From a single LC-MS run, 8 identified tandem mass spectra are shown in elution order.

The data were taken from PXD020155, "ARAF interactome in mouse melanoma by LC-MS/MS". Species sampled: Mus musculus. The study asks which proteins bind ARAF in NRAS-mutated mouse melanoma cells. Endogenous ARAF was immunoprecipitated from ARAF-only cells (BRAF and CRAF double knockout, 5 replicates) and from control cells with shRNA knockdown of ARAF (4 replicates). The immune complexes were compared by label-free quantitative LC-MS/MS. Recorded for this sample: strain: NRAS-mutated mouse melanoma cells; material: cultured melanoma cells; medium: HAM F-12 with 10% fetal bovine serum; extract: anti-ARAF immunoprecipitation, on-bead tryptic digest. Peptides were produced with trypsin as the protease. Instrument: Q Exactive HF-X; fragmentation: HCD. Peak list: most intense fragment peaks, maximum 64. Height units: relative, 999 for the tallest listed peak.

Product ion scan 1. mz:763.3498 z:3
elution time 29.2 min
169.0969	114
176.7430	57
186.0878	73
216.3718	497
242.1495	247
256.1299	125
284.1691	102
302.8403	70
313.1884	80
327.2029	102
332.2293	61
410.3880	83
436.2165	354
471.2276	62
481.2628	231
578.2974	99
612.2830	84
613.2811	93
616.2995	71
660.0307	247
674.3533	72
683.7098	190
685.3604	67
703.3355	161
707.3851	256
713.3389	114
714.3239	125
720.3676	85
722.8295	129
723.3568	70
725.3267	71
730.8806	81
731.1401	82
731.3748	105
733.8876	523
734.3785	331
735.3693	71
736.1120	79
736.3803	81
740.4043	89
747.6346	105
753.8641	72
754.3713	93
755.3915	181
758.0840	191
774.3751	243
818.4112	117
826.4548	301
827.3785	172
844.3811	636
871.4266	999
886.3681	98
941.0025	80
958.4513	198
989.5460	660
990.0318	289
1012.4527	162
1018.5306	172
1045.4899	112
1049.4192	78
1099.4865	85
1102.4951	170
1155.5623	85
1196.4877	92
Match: GQAFHATMPASSGSSPASSSSAHK
Assignment confidence: 99%
Competing matches: n/a
Matched intensity: 37%; From protein: Ubinuclein-1 (Ubn1, Q4G0F8); Residues: 851-874
Ions assigned:
169.0969	114 [?]
176.7430	57 [?]
186.0878	73 [b2]
216.3718	497 [?]
242.1495	247 [?]
256.1299	125 [y5-H2O^2+]
284.1691	102 [y2]
302.8403	70 [?]
313.1884	80 [?]
327.2029	102 [?]
332.2293	61 [?]
410.3880	83 [?]
436.2165	354 [y9^2+]
471.2276	62 [b9^2+]
481.2628	231 [?]
578.2974	99 [?]
612.2830	84 [b6]
613.2811	93 [b13-H2O^2+]
616.2995	71 [y6]
660.0307	247 [?]
674.3533	72 [?]
683.7098	190 [?]
685.3604	67 [?]
703.3355	161 [y7]
707.3851	256 [?]
713.3389	114 [b7]
714.3239	125 [y16-NH3^2+]
720.3676	85 [?]
722.8295	129 [y16^2+]
723.3568	70 [?]
725.3267	71 [?]
730.8806	81 [?]
731.1401	82 [?]
731.3748	105 [?]
733.8876	523 [?]
734.3785	331 [?]
735.3693	71 [?]
736.1120	79 [?]
736.3803	81 [?]
740.4043	89 [?]
747.6346	105 [?]
753.8641	72 [?]
754.3713	93 [?]
755.3915	181 [?]
758.0840	191 [?]
774.3751	243 [y8]
818.4112	117 [?]
826.4548	301 [?]
827.3785	172 [?]
844.3811	636 [b8]
871.4266	999 [y9]
886.3681	98 [?]
941.0025	80 [?]
958.4513	198 [y10]
989.5460	660 [?]
990.0318	289 [?]
1012.4527	162 [b10]
1018.5306	172 [?]
1045.4899	112 [y11]
1049.4192	78 [?]
1099.4865	85 [b11]
1102.4951	170 [y12]
1155.5623	85 [?]
1196.4877	92 [?]

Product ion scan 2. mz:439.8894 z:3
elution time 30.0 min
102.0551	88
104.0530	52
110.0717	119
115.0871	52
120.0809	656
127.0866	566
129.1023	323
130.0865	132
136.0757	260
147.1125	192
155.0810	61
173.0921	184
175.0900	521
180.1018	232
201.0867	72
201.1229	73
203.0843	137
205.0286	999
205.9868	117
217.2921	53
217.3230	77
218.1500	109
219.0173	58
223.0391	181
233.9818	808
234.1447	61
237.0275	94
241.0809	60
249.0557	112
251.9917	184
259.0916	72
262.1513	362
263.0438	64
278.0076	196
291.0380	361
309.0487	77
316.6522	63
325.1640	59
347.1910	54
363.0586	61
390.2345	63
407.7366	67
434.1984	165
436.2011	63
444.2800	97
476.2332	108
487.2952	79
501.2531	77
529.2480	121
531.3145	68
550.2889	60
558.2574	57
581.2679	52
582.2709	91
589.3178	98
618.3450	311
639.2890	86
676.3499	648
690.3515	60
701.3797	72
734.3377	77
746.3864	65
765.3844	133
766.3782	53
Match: AEEELQDIKDK
Assignment confidence: 90%
Competing matches: n/a
Matched intensity: 13%; From protein: Filamin A-interacting protein 1-like (Filip1l, Q6P6L0); Residues: 345-355
Ions assigned:
102.0551	88 [immonium E]
104.0530	52 [?]
110.0717	119 [?]
115.0871	52 [?]
120.0809	656 [?]
127.0866	566 [?]
129.1023	323 [y1-H2O]
130.0865	132 [y1-NH3]
136.0757	260 [?]
147.1125	192 [y1]
155.0810	61 [?]
173.0921	184 [a2]
175.0900	521 [?]
180.1018	232 [?]
201.0867	72 [b2]
201.1229	73 [?]
203.0843	137 [?]
205.0286	999 [?]
205.9868	117 [?]
217.2921	53 [?]
217.3230	77 [?]
218.1500	109 [?]
219.0173	58 [?]
223.0391	181 [?]
233.9818	808 [?]
234.1447	61 [?]
237.0275	94 [?]
241.0809	60 [?]
249.0557	112 [?]
251.9917	184 [?]
259.0916	72 [?]
262.1513	362 [?]
263.0438	64 [?]
278.0076	196 [?]
291.0380	361 [?]
309.0487	77 [?]
316.6522	63 [?]
325.1640	59 [?]
347.1910	54 [?]
363.0586	61 [?]
390.2345	63 [y3]
407.7366	67 [?]
434.1984	165 [?]
436.2011	63 [?]
444.2800	97 [?]
476.2332	108 [?]
487.2952	79 [?]
501.2531	77 [?]
529.2480	121 [?]
531.3145	68 [?]
550.2889	60 [y9-H2O^2+]
558.2574	57 [?]
581.2679	52 [?]
582.2709	91 [?]
589.3178	98 [?]
618.3450	311 [y5]
639.2890	86 [?]
676.3499	648 [?]
690.3515	60 [?]
701.3797	72 [?]
734.3377	77 [?]
746.3864	65 [?]
765.3844	133 [?]
766.3782	53 [?]
Apparently also in the isolation window: AMSLEEAK [z=2] - b2 203.0843, y2 218.1500, y3 347.1910, y4 476.2332, y5 589.3178, y6 676.3499

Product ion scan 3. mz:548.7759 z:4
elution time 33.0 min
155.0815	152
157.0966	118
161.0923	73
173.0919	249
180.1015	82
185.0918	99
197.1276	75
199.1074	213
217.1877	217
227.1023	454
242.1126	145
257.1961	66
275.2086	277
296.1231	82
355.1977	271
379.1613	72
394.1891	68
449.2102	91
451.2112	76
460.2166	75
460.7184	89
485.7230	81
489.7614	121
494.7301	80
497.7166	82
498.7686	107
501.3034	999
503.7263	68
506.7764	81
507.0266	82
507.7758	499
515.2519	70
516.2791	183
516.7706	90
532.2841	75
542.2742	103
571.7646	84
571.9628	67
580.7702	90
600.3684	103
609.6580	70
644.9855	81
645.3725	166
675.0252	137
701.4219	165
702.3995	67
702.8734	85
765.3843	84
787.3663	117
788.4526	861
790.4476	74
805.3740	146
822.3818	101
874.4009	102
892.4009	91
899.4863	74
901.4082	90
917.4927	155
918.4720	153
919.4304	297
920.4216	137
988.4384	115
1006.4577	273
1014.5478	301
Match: ATSPPHLDGTSNPESTVPEKK
Assignment confidence: 99%
Competing matches: n/a
Matched intensity: 57%; From protein: Protein PML (Pml, Q60953); Residues: 526-546
Ions assigned:
155.0815	152 [b2-H2O]
157.0966	118 [SP-CO internal]
161.0923	73 [?]
173.0919	249 [b2]
180.1015	82 [?]
185.0918	99 [SP internal]
197.1276	75 [VP internal]
199.1074	213 [PE-CO internal]
217.1877	217 [?]
227.1023	454 [PE internal]
242.1126	145 [b3-H2O]
257.1961	66 [y2-H2O]
275.2086	277 [y2]
296.1231	82 [?]
355.1977	271 [PEK internal]
379.1613	72 [?]
394.1891	68 [?]
449.2102	91 [?]
451.2112	76 [?]
460.2166	75 [?]
460.7184	89 [?]
485.7230	81 [?]
489.7614	121 [?]
494.7301	80 [?]
497.7166	82 [?]
498.7686	107 [y9-H2O^2+]
501.3034	999 [y4]
503.7263	68 [?]
506.7764	81 [?]
507.0266	82 [?]
507.7758	499 [y9^2+]
515.2519	70 [?]
516.2791	183 [?]
516.7706	90 [?]
532.2841	75 [?]
542.2742	103 [?]
571.7646	84 [?]
571.9628	67 [?]
580.7702	90 [b12-H2O^2+]
600.3684	103 [y5]
609.6580	70 [?]
644.9855	81 [y18^3+]
645.3725	166 [?]
675.0252	137 [?]
701.4219	165 [y6]
702.3995	67 [?]
702.8734	85 [?]
765.3843	84 [?]
787.3663	117 [?]
788.4526	861 [y7]
790.4476	74 [?]
805.3740	146 [?]
822.3818	101 [?]
874.4009	102 [?]
892.4009	91 [?]
899.4863	74 [y8-H2O]
901.4082	90 [?]
917.4927	155 [y8]
918.4720	153 [y17^2+]
919.4304	297 [?]
920.4216	137 [?]
988.4384	115 [?]
1006.4577	273 [?]
1014.5478	301 [y9]

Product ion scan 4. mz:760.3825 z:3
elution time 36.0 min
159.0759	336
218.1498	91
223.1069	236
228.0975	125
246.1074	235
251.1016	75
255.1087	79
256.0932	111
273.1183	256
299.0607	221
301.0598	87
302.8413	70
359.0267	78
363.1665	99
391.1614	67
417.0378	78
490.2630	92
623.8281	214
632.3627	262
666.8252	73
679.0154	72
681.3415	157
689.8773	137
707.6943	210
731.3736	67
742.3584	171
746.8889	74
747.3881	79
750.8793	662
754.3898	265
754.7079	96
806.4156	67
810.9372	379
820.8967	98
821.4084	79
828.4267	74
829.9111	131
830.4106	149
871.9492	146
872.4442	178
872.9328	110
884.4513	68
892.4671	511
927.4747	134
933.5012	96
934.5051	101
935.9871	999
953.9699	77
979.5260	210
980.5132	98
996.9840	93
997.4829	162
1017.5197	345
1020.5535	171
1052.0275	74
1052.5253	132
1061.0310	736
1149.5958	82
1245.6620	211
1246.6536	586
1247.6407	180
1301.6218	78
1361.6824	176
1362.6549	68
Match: SASYSYLEDRKPYSSRLEK
Assignment confidence: 99%
Competing matches: n/a
Matched intensity: 49%; From protein: Protein phosphatase 1 regulatory subunit 12A (Ppp1r12a, Q9DBR7); Residues: 907-925
Ions assigned:
159.0759	336 [b2]
218.1498	91 [?]
223.1069	236 [SY-CO internal]
228.0975	125 [b3-H2O]
246.1074	235 [b3]
251.1016	75 [SY internal]
255.1087	79 [?]
256.0932	111 [?]
273.1183	256 [?]
299.0607	221 [?]
301.0598	87 [?]
302.8413	70 [?]
359.0267	78 [?]
363.1665	99 [?]
391.1614	67 [b4-H2O]
417.0378	78 [?]
490.2630	92 [y8^2+]
623.8281	214 [?]
632.3627	262 [y5]
666.8252	73 [?]
679.0154	72 [?]
681.3415	157 [?]
689.8773	137 [y11^2+]
707.6943	210 [y17^3+]
731.3736	67 [y18^3+]
742.3584	171 [?]
746.8889	74 [?]
747.3881	79 [?]
750.8793	662 [?]
754.3898	265 [y12^2+]
754.7079	96 [precursor-NH3^3+]
806.4156	67 [?]
810.9372	379 [y13^2+]
820.8967	98 [?]
821.4084	79 [?]
828.4267	74 [?]
829.9111	131 [?]
830.4106	149 [?]
871.9492	146 [?]
872.4442	178 [?]
872.9328	110 [?]
884.4513	68 [?]
892.4671	511 [y14^2+]
927.4747	134 [y15-NH3^2+]
933.5012	96 [?]
934.5051	101 [?]
935.9871	999 [y15^2+]
953.9699	77 [?]
979.5260	210 [y8]
980.5132	98 [?]
996.9840	93 [?]
997.4829	162 [?]
1017.5197	345 [y16^2+]
1020.5535	171 [?]
1052.0275	74 [y17-H2O^2+]
1052.5253	132 [y17-NH3^2+]
1061.0310	736 [y17^2+]
1149.5958	82 [?]
1245.6620	211 [?]
1246.6536	586 [?]
1247.6407	180 [?]
1301.6218	78 [?]
1361.6824	176 [?]
1362.6549	68 [?]

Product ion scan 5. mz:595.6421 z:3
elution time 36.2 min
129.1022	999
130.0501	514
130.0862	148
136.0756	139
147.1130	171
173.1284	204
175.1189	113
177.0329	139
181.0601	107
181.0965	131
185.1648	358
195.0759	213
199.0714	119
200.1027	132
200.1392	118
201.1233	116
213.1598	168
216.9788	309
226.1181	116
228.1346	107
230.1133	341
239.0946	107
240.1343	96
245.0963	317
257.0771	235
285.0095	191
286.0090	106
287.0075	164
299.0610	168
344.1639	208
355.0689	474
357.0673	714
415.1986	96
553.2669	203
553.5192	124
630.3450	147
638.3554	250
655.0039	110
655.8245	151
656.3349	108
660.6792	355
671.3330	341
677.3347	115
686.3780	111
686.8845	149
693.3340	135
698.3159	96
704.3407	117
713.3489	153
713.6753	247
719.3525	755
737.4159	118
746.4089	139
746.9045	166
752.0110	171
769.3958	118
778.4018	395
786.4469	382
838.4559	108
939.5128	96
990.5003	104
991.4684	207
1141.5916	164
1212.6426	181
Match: TQPM(ox)VATTTTVAEKYK
Assignment confidence: 99%
Competing matches: n/a
Matched intensity: 26%; From protein: Methyl-CpG-binding protein 2 (Mecp2, Q9Z2D6); Residues: 434-449
Ions assigned:
129.1022	999 [y1-H2O]
130.0501	514 [?]
130.0862	148 [y1-NH3]
136.0756	139 [immonium Y]
147.1130	171 [y1]
173.1284	204 [?]
175.1189	113 [?]
177.0329	139 [?]
181.0601	107 [?]
181.0965	131 [?]
185.1648	358 [?]
195.0759	213 [?]
199.0714	119 [?]
200.1027	132 [?]
200.1392	118 [?]
201.1233	116 [?]
213.1598	168 [?]
216.9788	309 [?]
226.1181	116 [?]
228.1346	107 [?]
230.1133	341 [b2]
239.0946	107 [?]
240.1343	96 [?]
245.0963	317 [?]
257.0771	235 [?]
285.0095	191 [?]
286.0090	106 [?]
287.0075	164 [?]
299.0610	168 [?]
344.1639	208 [?]
355.0689	474 [?]
357.0673	714 [?]
415.1986	96 [?]
553.2669	203 [?]
553.5192	124 [?]
630.3450	147 [?]
638.3554	250 [y5]
655.0039	110 [?]
655.8245	151 [?]
656.3349	108 [?]
660.6792	355 [?]
671.3330	341 [?]
677.3347	115 [?]
686.3780	111 [?]
686.8845	149 [?]
693.3340	135 [?]
698.3159	96 [?]
704.3407	117 [?]
713.3489	153 [?]
713.6753	247 [?]
719.3525	755 [?]
737.4159	118 [y6]
746.4089	139 [y14-CH4SO^2+]
746.9045	166 [y14-CH4SO^2+ iso1]
752.0110	171 [?]
769.3958	118 [y14-H2O^2+]
778.4018	395 [y14^2+]
786.4469	382 [?]
838.4559	108 [y7]
939.5128	96 [y8]
990.5003	104 [?]
991.4684	207 [?]
1141.5916	164 [y10]
1212.6426	181 [y11]

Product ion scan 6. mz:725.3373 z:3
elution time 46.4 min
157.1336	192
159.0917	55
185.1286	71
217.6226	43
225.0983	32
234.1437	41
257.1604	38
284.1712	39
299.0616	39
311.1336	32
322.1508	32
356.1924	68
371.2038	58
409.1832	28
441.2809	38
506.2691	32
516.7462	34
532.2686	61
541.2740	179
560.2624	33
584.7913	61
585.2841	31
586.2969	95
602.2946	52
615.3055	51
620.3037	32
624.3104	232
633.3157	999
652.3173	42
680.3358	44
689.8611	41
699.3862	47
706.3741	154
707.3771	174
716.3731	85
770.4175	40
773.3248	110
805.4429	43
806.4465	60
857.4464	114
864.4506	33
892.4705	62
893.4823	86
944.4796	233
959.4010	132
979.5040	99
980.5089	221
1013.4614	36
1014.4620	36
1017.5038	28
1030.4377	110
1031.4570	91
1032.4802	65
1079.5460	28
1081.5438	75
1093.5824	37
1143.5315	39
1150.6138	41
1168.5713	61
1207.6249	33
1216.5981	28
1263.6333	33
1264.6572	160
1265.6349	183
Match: EAQKYPNAELAWCQEEHK
Assignment confidence: 90%
Competing matches: n/a
Matched intensity: 13%; From protein: 2-oxoglutarate dehydrogenase complex component E1 (Ogdh, Q60597); Residues: 944-961
Ions assigned:
157.1336	192 [?]
159.0917	55 [immonium W]
185.1286	71 [?]
217.6226	43 [?]
225.0983	32 [?]
234.1437	41 [?]
257.1604	38 [?]
284.1712	39 [y2]
299.0616	39 [?]
311.1336	32 [b3-H2O]
322.1508	32 [?]
356.1924	68 [?]
371.2038	58 [?]
409.1832	28 [?]
441.2809	38 [?]
506.2691	32 [?]
516.7462	34 [?]
532.2686	61 [?]
541.2740	179 [?]
560.2624	33 [?]
584.7913	61 [?]
585.2841	31 [?]
586.2969	95 [?]
602.2946	52 [b5-H2O]
615.3055	51 [?]
620.3037	32 [b5]
624.3104	232 [?]
633.3157	999 [?]
652.3173	42 [y5-H2O]
680.3358	44 [?]
689.8611	41 [?]
699.3862	47 [?]
706.3741	154 [?]
707.3771	174 [?]
716.3731	85 [?]
770.4175	40 [?]
773.3248	110 [y6]
805.4429	43 [?]
806.4465	60 [?]
857.4464	114 [?]
864.4506	33 [?]
892.4705	62 [?]
893.4823	86 [?]
944.4796	233 [?]
959.4010	132 [y7]
979.5040	99 [?]
980.5089	221 [?]
1013.4614	36 [b9-H2O]
1014.4620	36 [b17^2+]
1017.5038	28 [?]
1030.4377	110 [y8]
1031.4570	91 [?]
1032.4802	65 [?]
1079.5460	28 [?]
1081.5438	75 [?]
1093.5824	37 [?]
1143.5315	39 [y9]
1150.6138	41 [?]
1168.5713	61 [?]
1207.6249	33 [?]
1216.5981	28 [?]
1263.6333	33 [?]
1264.6572	160 [?]
1265.6349	183 [?]

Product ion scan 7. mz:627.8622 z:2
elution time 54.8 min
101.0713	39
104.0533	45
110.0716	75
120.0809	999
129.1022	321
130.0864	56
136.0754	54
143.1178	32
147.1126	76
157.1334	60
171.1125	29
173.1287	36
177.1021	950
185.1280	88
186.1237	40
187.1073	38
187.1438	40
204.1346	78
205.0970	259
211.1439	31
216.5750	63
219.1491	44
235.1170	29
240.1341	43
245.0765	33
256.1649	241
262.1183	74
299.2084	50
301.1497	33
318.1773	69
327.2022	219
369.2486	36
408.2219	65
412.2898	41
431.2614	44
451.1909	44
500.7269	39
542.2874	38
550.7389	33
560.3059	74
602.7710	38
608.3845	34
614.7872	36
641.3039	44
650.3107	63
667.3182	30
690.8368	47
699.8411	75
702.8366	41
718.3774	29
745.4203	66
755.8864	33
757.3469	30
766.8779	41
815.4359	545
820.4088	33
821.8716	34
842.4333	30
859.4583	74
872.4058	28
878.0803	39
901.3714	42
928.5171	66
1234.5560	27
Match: ALAALPSAGSLQR
Assignment confidence: 99%
Competing matches: n/a
Matched intensity: 23%; From protein: Protein scribble homolog (Scrib, Q80U72); Residues: 1256-1268
Ions assigned:
101.0713	39 [immonium Q]
104.0533	45 [?]
110.0716	75 [?]
120.0809	999 [?]
129.1022	321 [?]
130.0864	56 [?]
136.0754	54 [?]
143.1178	32 [?]
147.1126	76 [?]
157.1334	60 [a2]
171.1125	29 [?]
173.1287	36 [?]
177.1021	950 [?]
185.1280	88 [b2]
186.1237	40 [?]
187.1073	38 [?]
187.1438	40 [?]
204.1346	78 [?]
205.0970	259 [?]
211.1439	31 [?]
216.5750	63 [?]
219.1491	44 [?]
235.1170	29 [?]
240.1341	43 [?]
245.0765	33 [?]
256.1649	241 [b3]
262.1183	74 [?]
299.2084	50 [a4]
301.1497	33 [?]
318.1773	69 [?]
327.2022	219 [b4]
369.2486	36 [LAAL internal]
408.2219	65 [y8^2+]
412.2898	41 [?]
431.2614	44 [?]
451.1909	44 [?]
500.7269	39 [?]
542.2874	38 [?]
550.7389	33 [?]
560.3059	74 [?]
602.7710	38 [?]
608.3845	34 [?]
614.7872	36 [?]
641.3039	44 [?]
650.3107	63 [?]
667.3182	30 [?]
690.8368	47 [?]
699.8411	75 [?]
702.8366	41 [?]
718.3774	29 [y7]
745.4203	66 [?]
755.8864	33 [?]
757.3469	30 [?]
766.8779	41 [?]
815.4359	545 [y8]
820.4088	33 [?]
821.8716	34 [?]
842.4333	30 [?]
859.4583	74 [?]
872.4058	28 [?]
878.0803	39 [?]
901.3714	42 [?]
928.5171	66 [y9]
1234.5560	27 [?]

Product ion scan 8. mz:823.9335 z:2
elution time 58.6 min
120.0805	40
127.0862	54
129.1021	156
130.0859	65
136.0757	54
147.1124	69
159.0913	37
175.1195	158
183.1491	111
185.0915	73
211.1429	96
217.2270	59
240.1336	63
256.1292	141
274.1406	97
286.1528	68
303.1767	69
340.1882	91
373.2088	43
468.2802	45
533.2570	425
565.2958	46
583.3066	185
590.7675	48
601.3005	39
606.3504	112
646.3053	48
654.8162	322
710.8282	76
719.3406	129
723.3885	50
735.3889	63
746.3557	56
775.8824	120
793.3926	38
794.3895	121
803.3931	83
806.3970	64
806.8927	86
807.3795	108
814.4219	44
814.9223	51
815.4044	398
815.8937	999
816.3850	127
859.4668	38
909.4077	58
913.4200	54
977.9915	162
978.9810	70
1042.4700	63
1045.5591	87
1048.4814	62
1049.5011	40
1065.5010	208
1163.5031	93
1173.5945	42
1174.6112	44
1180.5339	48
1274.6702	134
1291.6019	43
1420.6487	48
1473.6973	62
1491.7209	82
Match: TTAVTQWEQRWIK
Assignment confidence: 90%
Competing matches: n/a
Matched intensity: 16%; From protein: Mediator of RNA polymerase II transcription subunit 16 (Med16, Q6PGF3); Residues: 800-812
Ions assigned:
120.0805	40 [?]
127.0862	54 [?]
129.1021	156 [y1-H2O]
130.0859	65 [y1-NH3]
136.0757	54 [?]
147.1124	69 [y1]
159.0913	37 [immonium W]
175.1195	158 [?]
183.1491	111 [?]
185.0915	73 [b2-H2O]
211.1429	96 [?]
217.2270	59 [?]
240.1336	63 [?]
256.1292	141 [b3-H2O]
274.1406	97 [b3]
286.1528	68 [?]
303.1767	69 [?]
340.1882	91 [?]
373.2088	43 [b4]
468.2802	45 [?]
533.2570	425 [?]
565.2958	46 [?]
583.3066	185 [?]
590.7675	48 [?]
601.3005	39 [b10^2+]
606.3504	112 [?]
646.3053	48 [?]
654.8162	322 [?]
710.8282	76 [?]
719.3406	129 [?]
723.3885	50 [?]
735.3889	63 [?]
746.3557	56 [?]
775.8824	120 [?]
793.3926	38 [?]
794.3895	121 [?]
803.3931	83 [?]
806.3970	64 [?]
806.8927	86 [?]
807.3795	108 [?]
814.4219	44 [?]
814.9223	51 [precursor-H2O^2+]
815.4044	398 [?]
815.8937	999 [?]
816.3850	127 [?]
859.4668	38 [y6]
909.4077	58 [?]
913.4200	54 [?]
977.9915	162 [?]
978.9810	70 [?]
1042.4700	63 [?]
1045.5591	87 [y7]
1048.4814	62 [?]
1049.5011	40 [?]
1065.5010	208 [?]
1163.5031	93 [?]
1173.5945	42 [y8]
1174.6112	44 [?]
1180.5339	48 [?]
1274.6702	134 [y9]
1291.6019	43 [?]
1420.6487	48 [?]
1473.6973	62 [?]
1491.7209	82 [?]